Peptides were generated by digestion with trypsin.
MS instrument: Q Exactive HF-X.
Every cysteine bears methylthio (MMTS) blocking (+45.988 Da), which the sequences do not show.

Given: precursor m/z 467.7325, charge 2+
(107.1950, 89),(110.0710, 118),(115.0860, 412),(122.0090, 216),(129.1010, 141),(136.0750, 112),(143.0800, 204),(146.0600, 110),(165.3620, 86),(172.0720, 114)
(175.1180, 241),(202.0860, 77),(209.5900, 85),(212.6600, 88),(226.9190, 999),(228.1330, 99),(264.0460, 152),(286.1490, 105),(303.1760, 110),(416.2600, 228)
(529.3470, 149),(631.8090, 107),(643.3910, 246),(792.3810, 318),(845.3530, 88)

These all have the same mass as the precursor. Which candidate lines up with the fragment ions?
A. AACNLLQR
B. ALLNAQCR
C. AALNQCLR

Result: A, AACNLLQR. Matched fragment ions of the b and y series: 7 for A, 1 for B and 3 for C.

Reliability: very strong
Annotation: {"115.0860": "a2", "143.0800": "b2", "175.1180": "y1", "228.1330": "internal NL", "264.0460": "internal CN", "286.1490": "y2-NH3", "303.1760": "y2", "416.2600": "y3", "529.3470": "y4", "643.3910": "y5", "792.3810": "y6"}